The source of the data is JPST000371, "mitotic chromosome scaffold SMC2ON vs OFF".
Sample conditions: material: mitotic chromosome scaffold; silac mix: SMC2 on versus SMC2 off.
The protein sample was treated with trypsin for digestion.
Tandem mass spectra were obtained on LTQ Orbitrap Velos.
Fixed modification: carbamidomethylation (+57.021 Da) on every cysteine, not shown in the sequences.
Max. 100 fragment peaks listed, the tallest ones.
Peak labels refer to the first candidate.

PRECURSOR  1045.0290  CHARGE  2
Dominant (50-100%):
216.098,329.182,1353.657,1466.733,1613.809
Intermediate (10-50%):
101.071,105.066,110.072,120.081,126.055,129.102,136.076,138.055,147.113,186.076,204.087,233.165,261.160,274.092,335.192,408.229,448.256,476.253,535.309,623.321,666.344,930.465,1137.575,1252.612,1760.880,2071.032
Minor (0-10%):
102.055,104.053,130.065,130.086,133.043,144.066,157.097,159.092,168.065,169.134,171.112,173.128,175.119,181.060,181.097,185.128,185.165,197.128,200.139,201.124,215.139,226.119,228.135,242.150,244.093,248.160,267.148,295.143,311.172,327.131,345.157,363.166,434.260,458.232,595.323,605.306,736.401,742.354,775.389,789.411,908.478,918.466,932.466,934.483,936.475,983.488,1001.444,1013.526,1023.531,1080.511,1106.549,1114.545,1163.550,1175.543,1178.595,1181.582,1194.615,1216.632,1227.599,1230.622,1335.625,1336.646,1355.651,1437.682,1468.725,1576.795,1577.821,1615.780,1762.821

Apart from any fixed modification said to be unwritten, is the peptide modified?
No, none.

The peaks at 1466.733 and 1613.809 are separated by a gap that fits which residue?
Subtraction gives 147.076, which matches the residue mass of phenylalanine (F) (147.068).

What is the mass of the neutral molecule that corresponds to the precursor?
Computed: 2088.043 Da. Method: (m/z − 1.00728) × 2.

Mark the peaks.
216.098 [b2], 1353.657 [y12], 329.182 [b3], 1613.809 [y14], 1466.733 [y13], 120.081 [F immonium], 1252.612 [y11], 129.102 [y1-H2O], 335.192 [y3], 535.309 [y5], 476.253 [b4], 101.071 [Q immonium], 623.321 [b5], 1137.575 [y10], 1760.880 [y15], 261.160 [internal LF], 147.113 [y1], 666.344 [y6], 408.229 [internal LFF], 233.165 [internal LF-CO], 448.256 [a4], 434.260 [y4], 197.128 [internal LT-H2O], 201.124 [internal TV], 242.150 [internal QL], 605.306 [b5-H2O], 130.086 [y1-NH3], 311.172 [b3-H2O], 595.323 [a5], 215.139 [internal LT], 248.160 [y2], 1336.646 [y12-NH3], 295.143 [internal FF], 267.148 [internal FF-CO], 736.401 [b6], 1181.582 [b10], 102.055 [E immonium], 173.128 [internal TV-CO], 908.478 [y8], 104.053 [M immonium]

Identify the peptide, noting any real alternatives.
SQLFFLTDTQELMTVSTK [very strong]

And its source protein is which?
WD repeat domain 75 (WDR75, A0A8V0YHC2), residues 677 to 694.